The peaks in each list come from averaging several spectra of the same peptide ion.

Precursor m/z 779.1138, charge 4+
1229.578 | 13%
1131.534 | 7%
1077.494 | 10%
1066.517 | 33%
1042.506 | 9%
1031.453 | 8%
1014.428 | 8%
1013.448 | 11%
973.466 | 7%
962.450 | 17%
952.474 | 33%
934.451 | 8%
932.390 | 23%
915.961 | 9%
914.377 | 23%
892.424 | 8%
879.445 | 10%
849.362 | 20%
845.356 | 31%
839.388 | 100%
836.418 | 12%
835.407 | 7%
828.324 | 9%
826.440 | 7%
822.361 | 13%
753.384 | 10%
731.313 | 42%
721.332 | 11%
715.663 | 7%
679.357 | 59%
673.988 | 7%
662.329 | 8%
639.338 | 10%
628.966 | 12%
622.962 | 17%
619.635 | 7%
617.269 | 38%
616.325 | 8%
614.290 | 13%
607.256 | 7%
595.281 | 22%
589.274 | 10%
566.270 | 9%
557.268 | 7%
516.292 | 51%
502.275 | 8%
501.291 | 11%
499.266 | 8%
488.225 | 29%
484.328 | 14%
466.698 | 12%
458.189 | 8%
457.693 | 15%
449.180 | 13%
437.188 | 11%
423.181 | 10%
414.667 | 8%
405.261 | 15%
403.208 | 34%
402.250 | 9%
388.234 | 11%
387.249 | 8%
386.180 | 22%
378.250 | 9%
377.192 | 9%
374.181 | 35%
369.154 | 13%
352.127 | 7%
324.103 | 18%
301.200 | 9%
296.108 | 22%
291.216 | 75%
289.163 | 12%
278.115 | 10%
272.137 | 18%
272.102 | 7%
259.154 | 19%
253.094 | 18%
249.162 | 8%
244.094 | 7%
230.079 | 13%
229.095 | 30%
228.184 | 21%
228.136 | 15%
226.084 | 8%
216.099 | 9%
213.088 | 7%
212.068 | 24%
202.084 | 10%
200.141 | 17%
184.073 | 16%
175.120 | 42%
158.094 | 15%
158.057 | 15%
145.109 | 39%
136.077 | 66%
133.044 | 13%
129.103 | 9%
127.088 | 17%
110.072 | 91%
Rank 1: [+144.1021]-NDNENNSVHDK[+144.1021]NNTYNIC[+57.0215]YINNR
Estimated probability: 0.99
Other possibilities: none in contention
Modifications: an iTRAQ 4-plex tag on the N-terminus, an iTRAQ 4-plex tag on K11 and carbamidomethylation on C18
Formula: C122[13C]6H197N41[15N]2O46S
Bonds covered: 20 of 22
Order not fixed by the main ion series: H9-D10, K11-N12
Ions assigned:
839.39  y6
110.07  imm(H)
136.08  imm(Y)
679.36  y5
516.29  y4
731.31  b5
175.12  y1
145.11  tag ion
617.27  b4
374.18  b2
403.21  y3
952.47  y7
1066.52  y8
845.36  b6
229.10  int(NN)
488.23  b3
932.39  b7
914.38  b7-H2O
595.28  b13^3
386.18  y3-NH3
296.11  int(C[+57.0215]Y-CO)
259.15  b1
272.14  y2-NH3
324.10  int(C[+57.0215]Y)
253.09  int(HD)
200.14  int(NI-CO)
184.07  int(NS-H2O)
158.09  y1-NH3
228.14  int(NI)
230.08  int(DN)
1229.58  y9
822.36  y6-NH3
133.04  imm(C(cam))
628.97  b14^3
289.16  y2
437.19  int(IC[+57.0215]Y)
388.23  int(DK[+144.1021])
721.33  b16^3
1013.45  b8-H2O
501.29  int(K[+144.1021]NN)
639.34  int(HDK[+144.1021]N)
202.08  int(NS)
278.12  int(YN)
589.27  a4
915.96  y13^2
828.32  b6-NH3
216.10  int(NT)
1014.43  b8-NH3
616.33  int(DK[+144.1021]NN)
1031.45  b8
226.08  int(NE-H2O)
499.27  y4-NH3
662.33  y5-NH3
387.25  int(K[+144.1021]N)
892.42  b13^2
502.28  int(DK[+144.1021]N)
244.09  int(NE)
557.27  b12^3

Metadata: The specimen is from Plasmodium falciparum. Fragmentation: HCD.